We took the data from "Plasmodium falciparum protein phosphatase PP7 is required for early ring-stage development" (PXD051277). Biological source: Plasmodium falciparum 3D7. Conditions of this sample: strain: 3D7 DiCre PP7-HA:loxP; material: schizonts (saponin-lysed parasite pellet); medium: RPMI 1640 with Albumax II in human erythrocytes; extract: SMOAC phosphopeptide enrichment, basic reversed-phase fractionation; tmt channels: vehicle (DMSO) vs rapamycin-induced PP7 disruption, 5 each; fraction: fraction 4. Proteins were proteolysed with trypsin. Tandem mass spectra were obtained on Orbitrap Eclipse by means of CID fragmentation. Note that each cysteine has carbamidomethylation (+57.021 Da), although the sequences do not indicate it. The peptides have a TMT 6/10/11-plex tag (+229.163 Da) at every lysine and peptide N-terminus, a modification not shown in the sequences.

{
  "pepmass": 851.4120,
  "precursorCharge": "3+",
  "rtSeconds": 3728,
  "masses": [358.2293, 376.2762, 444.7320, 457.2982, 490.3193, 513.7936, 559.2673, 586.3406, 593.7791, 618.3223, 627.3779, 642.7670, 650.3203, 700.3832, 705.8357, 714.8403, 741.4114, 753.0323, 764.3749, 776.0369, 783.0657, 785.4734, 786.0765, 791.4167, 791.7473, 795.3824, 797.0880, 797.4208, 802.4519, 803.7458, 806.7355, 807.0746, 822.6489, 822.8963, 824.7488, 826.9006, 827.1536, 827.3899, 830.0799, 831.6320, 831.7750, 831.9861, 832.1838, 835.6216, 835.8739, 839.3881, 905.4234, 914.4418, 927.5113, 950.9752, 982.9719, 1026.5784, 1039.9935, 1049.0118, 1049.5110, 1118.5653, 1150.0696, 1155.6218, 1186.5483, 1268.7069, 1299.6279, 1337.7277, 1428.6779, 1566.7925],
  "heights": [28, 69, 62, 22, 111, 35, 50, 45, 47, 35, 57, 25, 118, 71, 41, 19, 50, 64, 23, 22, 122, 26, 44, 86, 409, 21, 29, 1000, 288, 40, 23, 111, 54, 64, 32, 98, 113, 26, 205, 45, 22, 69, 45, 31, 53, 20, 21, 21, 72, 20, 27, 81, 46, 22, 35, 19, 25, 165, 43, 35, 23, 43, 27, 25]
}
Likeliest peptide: QVENINVEIS[+79.9663]NDNM[+15.9949]HNK
Confidence: secure
Intensity explained: 33%
Backbone bonds with an ion: 13 of 16
Precursor neutral mass: 2551.214 Da
Residues the ladder does not order: I5-N6, N11-D12, N13-M14
Annotation:
precursor-CH4SO+++: 830.0799
b8: 1155.6218
y9-H3PO4++: 650.3203
y2: 490.3193
b7: 1026.5784
b6: 927.5113
b4: 700.3832
y1: 376.2762
y5++: 444.7320
y3: 627.3779
y7++: 559.2673
y8-H3PO4++: 593.7791
b16-H3PO4++: 1039.9935
b3: 586.3406
y8-H3PO4: 1186.5483
b10-H3PO4: 1337.7277
y16-H3PO4++ M+1: 1049.5110
b9: 1268.7069
b1: 358.2293
b15-H3PO4++: 982.9719
y10-H3PO4: 1428.6779
y8++: 642.7670
b12-H3PO4: 1566.7925
y9-H3PO4: 1299.6279
y11-H3PO4++: 764.3749
b2: 457.2982
y16-H3PO4++: 1049.0118
y10-H3PO4++: 714.8403